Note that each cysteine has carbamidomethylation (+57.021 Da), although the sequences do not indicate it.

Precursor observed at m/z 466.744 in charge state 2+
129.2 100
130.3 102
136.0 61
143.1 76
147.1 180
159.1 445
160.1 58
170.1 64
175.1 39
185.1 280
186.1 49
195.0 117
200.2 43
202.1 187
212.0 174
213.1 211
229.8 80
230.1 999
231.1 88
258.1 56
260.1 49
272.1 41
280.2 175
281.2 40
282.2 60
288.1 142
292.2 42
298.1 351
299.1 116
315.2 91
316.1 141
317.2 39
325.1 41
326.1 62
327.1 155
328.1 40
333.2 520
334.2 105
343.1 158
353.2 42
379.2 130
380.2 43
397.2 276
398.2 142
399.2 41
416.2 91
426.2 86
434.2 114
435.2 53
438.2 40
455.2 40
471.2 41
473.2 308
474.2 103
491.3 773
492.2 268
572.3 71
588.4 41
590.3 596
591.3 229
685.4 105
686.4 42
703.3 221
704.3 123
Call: DNLVGTWK (0.99)
Share of listed intensity explained: 59%
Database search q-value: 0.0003
Protein's organism: Trichodesmium erythraeum
Observed mass: 931.473 Da
Residues the ladder does not order: D1-N2
Identified fragments:
129.2 100 n/a
130.3 102 n/a
136.0 61 n/a
143.1 76 n/a
147.1 180 y1
159.1 445 immonium W
160.1 58 n/a
170.1 64 n/a
175.1 39 n/a
185.1 280 n/a
186.1 49 n/a
195.0 117 n/a
200.2 43 n/a
202.1 187 a2
212.0 174 b2-H2O
213.1 211 b2-NH3
229.8 80 n/a
230.1 999 b2
231.1 88 n/a
258.1 56 n/a
260.1 49 n/a
272.1 41 n/a
280.2 175 n/a
281.2 40 n/a
282.2 60 n/a
288.1 142 n/a
292.2 42 n/a
298.1 351 n/a
299.1 116 n/a
315.2 91 a3 or y2-H2O
316.1 141 y2-NH3
317.2 39 n/a
325.1 41 b3-H2O
326.1 62 b3-NH3
327.1 155 n/a
328.1 40 n/a
333.2 520 y2
334.2 105 n/a
343.1 158 b3
353.2 42 n/a
379.2 130 n/a
380.2 43 n/a
397.2 276 n/a
398.2 142 n/a
399.2 41 n/a
416.2 91 y3-H2O
426.2 86 n/a
434.2 114 y3
435.2 53 n/a
438.2 40 n/a
455.2 40 n/a
471.2 41 a5
473.2 308 n/a
474.2 103 n/a
491.3 773 y4
492.2 268 y4 isotope
572.3 71 n/a
588.4 41 n/a
590.3 596 y5
591.3 229 y5 isotope
685.4 105 y6-H2O
686.4 42 n/a
703.3 221 y6
704.3 123 y6 isotope

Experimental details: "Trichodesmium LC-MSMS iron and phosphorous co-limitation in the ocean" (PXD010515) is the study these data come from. The analysed material came from Trichodesmium erythraeum IMS101. The sample: strain: IMS101. Proteins were proteolysed with trypsin. Note that the instrument was Orbitrap Fusion. Fragment masses are of low resolution, good to about 0.5 m/z.